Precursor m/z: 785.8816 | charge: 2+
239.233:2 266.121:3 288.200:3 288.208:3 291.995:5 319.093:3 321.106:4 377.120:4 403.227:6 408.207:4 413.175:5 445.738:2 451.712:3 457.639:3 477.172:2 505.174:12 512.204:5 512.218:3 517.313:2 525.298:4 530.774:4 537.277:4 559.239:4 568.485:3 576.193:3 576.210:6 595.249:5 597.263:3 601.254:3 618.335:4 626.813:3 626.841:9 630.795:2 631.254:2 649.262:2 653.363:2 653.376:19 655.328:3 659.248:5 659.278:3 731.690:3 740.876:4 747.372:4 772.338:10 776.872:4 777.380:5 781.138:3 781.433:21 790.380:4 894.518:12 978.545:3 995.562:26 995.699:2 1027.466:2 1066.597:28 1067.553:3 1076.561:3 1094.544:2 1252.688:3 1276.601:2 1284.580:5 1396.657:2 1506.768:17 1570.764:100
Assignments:
m/z 288.200: y2
m/z 319.093: b2
m/z 403.227: y3
m/z 477.172: a3
m/z 505.174: b3
m/z 525.298: y9-NH3^2+
m/z 576.210: b4
m/z 618.335: y10-NH3^2+
m/z 626.841: y10^2+
m/z 653.376: y5
m/z 659.248: b5-H2O
m/z 772.338: b6-H2O
m/z 776.872: parent-H2O^2+
m/z 777.380: parent-NH3^2+
m/z 781.433: y6
m/z 894.518: y7
m/z 978.545: y8-NH3
m/z 995.562: y8
m/z 1066.597: y9
m/z 1252.688: y10
m/z 1396.657: b11
m/z 1570.764: parent
Candidates:
#1 [Acetyl]-M[Oxidation]EWATLQHLDLR | almost certain
Mods: acetylation on the N-terminus and oxidation on M1
Formula: C69H107N19O21S
Monoisotopic mass: 1569.7610 Da
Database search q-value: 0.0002
Neutral mass: 1569.749 Da
Stretches of unproven order: M1-E2, H8-L9

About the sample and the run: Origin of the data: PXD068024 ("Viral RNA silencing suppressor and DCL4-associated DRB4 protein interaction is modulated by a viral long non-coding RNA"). The biological material was derived from Nicotiana benthamiana. Sample details: material: leaf; treatment: TurboID-EYFP-p14 (bait); extract: streptavidin enrichment of biotinylated proteins; dose: 200 µM biotin; time: 40 h post-infiltration plus 6 h biotin; method: timsTOF Pro 2, DDA. The proteins were cleaved with trypsin.